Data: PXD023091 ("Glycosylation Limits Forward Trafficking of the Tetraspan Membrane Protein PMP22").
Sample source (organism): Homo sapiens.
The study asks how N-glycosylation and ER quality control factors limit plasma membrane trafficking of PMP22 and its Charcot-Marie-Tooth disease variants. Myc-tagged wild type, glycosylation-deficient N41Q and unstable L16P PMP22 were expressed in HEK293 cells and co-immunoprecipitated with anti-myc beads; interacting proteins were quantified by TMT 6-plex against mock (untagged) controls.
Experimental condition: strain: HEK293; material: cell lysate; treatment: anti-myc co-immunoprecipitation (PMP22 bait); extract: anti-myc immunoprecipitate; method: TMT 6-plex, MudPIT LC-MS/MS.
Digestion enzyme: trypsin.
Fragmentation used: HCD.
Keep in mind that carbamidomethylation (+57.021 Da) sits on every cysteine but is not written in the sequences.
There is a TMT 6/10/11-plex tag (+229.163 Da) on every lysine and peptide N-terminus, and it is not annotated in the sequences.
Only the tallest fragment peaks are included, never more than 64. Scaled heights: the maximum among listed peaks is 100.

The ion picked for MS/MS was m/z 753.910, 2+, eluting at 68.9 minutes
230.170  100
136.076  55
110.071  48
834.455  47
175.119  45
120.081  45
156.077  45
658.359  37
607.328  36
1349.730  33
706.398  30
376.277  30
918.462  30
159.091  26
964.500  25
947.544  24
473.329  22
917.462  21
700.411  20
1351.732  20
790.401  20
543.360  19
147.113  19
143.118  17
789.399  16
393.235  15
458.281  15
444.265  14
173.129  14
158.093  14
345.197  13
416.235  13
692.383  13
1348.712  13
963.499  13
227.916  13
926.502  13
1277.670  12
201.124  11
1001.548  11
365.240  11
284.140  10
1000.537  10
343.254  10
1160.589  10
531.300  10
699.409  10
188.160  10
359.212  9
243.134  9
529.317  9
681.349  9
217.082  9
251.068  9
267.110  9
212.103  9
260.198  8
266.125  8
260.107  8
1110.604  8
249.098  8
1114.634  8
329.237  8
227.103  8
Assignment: DVYVQLYLQH - 99%
Modifications: only the fixed ones; Chemical formula: C68[13C]4H108N15[15N]O19; Monoisotopic mass: 1505.8081 Da; Cleavages seen: 8 of 9; Organism: Homo sapiens; Observed mass: 1505.805 Da; Cleavage: one end was not made by the enzyme; Order not shown by the fragments: L8-Q9
Identified fragments: Imm-H (110.071), Imm-Y (136.076), y(1) (156.077), whole tag (230.170), y(2)-H2O (266.125), y(2)-NH3 (267.110), b(1) (345.197), b(2) (444.265), b(3) (607.328), b(4) (706.398), b(5) (834.455), b(6) (947.544), b(7) (1110.604), b(9) (1351.732)